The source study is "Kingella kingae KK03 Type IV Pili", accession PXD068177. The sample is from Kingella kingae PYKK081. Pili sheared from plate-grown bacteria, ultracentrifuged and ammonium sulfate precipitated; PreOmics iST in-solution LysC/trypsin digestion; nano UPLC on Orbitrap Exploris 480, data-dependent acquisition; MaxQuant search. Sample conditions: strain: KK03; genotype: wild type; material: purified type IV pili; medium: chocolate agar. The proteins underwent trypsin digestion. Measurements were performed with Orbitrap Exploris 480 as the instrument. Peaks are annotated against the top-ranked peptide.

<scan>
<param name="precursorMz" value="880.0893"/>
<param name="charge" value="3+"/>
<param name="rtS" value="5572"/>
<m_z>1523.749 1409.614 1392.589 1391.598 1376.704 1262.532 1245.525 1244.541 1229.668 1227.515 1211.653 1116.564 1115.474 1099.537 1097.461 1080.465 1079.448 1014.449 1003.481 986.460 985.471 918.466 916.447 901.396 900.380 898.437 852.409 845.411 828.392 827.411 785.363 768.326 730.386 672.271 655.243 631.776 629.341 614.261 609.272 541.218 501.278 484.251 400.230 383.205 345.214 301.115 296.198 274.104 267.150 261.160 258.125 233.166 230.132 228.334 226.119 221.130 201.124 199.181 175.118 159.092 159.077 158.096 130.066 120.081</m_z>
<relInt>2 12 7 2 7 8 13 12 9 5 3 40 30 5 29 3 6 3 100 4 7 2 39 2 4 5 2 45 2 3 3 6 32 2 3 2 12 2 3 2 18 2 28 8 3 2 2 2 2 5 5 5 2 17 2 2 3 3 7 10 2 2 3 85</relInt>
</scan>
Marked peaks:
120.081	immonium F
159.077	internal SA
159.092	immonium W
175.118	y1+
201.124	internal LS
226.119	internal PQ
230.132	a2+
233.166	internal FL-CO
258.125	b2+
261.160	internal FL
274.104	internal SAD
301.115	internal AND
383.205	y3-NH3+
400.230	y3+
484.251	y4-NH3+
501.278	y4+
629.341	y5+
655.243	b6-NH3+
672.271	b6+
730.386	y6+
768.326	b7-NH3+
785.363	b7+
827.411	y7-H2O+
828.392	y7-NH3+
845.411	y7+
898.437	y8-H2O+
900.380	b8+
916.447	y8+
985.471	y9-H2O+
986.460	y9-NH3+
1003.481	y9+
1097.461	b10-H2O+
1099.537	y10-NH3+
1115.474	b10+
1116.564	y10+
1211.653	y11-H2O+
1244.541	b11-H2O+
1245.525	b11-NH3+
1262.532	b11+
1376.704	y12+
1391.598	b12-H2O+
1392.589	b12-NH3+
1409.614	b12+
Match: WANDANLDNTFFLLSADTQTPQR
Conf.: secure, 99%
Molecular formula: C116H172N32O39
Calculated monoisotopic mass: 2637.2459 Da
Matched intensity: 89%
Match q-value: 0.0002
Protein match: PilC1 (pilC1, B6SE66)
Species: Kingella kingae
Measured neutral mass: 2637.246 Da